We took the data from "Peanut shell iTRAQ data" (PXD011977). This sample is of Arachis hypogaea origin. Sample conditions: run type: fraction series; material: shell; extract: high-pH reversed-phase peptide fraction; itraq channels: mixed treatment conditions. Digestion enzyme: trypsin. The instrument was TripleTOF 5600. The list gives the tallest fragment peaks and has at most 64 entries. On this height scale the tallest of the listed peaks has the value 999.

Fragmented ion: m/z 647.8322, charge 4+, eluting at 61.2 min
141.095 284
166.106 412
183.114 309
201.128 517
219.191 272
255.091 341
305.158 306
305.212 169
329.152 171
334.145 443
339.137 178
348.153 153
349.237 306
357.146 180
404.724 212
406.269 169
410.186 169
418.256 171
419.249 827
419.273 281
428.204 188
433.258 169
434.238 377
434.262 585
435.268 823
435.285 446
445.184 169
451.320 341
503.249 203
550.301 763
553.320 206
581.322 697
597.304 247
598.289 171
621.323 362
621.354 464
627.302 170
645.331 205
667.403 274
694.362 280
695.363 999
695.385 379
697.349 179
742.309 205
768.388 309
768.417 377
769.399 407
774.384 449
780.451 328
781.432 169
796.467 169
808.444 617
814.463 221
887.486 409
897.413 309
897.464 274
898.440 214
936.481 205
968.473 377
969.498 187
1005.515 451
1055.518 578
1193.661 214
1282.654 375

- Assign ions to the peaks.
  y2-NH3	305.158
intact tag	305.212
b1	434.262
y3	435.268
y4	550.301
a2	553.320
b2	581.322
b3	695.363
y6	768.417
b4	808.444
y7	897.464
y8	968.473
b6-H2O	1005.515
y9	1055.518
b8	1193.661
y12	1282.654

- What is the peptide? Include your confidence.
  [iTRAQ8plex]-EFNLQSLGIGGLSAEFADIFR
Confidence: very strong

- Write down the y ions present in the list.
  y3, y4, y6, y7, y8, y9 and y12.

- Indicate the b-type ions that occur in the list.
  b1, b2, b3, b4 and b8.

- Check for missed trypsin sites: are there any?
  Missed sites: 0.

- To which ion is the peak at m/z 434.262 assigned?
  The peak at m/z 434.262 comes from b1, that is, the first residue (E), charge 1+.